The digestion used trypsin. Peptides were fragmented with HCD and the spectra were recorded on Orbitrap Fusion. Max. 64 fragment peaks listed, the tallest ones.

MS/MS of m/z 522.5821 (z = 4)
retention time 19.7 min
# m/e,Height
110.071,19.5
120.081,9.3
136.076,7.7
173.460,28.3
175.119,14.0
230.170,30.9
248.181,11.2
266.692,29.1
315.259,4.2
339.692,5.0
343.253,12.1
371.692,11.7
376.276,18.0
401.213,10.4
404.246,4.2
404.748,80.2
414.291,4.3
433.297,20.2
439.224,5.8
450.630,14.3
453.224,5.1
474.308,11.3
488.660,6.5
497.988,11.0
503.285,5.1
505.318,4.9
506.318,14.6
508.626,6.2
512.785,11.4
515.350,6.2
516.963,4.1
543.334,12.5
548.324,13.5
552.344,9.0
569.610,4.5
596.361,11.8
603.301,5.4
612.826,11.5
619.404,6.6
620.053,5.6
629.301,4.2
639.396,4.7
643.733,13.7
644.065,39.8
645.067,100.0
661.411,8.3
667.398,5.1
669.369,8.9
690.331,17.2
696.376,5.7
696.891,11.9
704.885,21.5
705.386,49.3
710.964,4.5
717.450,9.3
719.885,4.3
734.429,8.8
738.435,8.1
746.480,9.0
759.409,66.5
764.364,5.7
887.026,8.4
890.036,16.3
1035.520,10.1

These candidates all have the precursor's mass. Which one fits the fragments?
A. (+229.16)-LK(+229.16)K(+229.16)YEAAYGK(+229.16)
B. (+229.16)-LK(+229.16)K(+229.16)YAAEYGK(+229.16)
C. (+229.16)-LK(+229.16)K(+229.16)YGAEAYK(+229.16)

Best fit: A

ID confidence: secure, 99%
Peak labels:
230.170,whole tag
433.297,y2
376.276,y1
450.630,b5^3+
343.253,b1
596.361,y3
474.308,b6^3+
497.988,b7^3+
746.480,b7^2+
552.344,b8^3+
738.435,y5
136.076,imm Y
667.398,y4
710.964,b6^2+
315.259,a1